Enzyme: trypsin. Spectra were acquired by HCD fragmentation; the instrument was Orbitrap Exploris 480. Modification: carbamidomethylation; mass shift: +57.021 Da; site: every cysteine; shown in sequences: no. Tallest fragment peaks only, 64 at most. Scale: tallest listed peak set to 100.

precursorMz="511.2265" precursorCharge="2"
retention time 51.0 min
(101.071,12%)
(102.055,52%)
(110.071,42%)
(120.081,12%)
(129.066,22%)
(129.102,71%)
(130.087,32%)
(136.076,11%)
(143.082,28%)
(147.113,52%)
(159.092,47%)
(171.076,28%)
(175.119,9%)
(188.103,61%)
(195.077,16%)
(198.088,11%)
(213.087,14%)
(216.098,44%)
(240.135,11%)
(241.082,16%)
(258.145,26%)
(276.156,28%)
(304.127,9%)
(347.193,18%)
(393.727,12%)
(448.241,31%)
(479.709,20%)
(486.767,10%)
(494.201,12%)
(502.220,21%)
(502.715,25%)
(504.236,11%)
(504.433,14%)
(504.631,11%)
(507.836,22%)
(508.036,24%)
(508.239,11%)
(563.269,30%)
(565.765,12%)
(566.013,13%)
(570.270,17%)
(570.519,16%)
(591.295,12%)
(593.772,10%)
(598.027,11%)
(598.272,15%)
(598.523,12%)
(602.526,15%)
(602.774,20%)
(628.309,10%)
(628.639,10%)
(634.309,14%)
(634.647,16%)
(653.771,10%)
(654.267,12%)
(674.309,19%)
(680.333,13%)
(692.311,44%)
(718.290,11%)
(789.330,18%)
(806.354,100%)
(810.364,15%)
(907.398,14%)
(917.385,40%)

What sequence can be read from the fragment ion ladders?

Precursor: m/z 511.2265; charge: 2+; neutral mass: 1020.438 Da.

From the C-terminus, the y series, with water plus one proton (19.018) as its origin:
y1 147.113: +128.095 = K
y2 276.156: +129.043 = E
y3 347.193: +71.037 = A
y4 448.241: +101.048 = T
y5 563.269: +115.028 = D
y6 692.311: +129.042 = E
y7 806.354: +114.043 = N
y8 907.398: +101.044 = T
Difference between MH+ and the last y ion: 114.05 = N

The matched sequence, NTNEDTAEK, has a theoretical mass of 1020.436 Da.

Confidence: almost certain
Interpreted peaks:
147.11 y1
276.16 y2
347.19 y3
448.24 y4
563.27 y5
692.31 y6
806.35 y7
907.40 y8
216.10 b2
129.10 y1-H2O
130.09 y1-NH3
258.15 y2-H2O
789.33 y7-NH3
198.09 b2-H2O
188.10 a2
502.22 prec-H2O++
502.72 prec-NH3++
102.06 Imm-E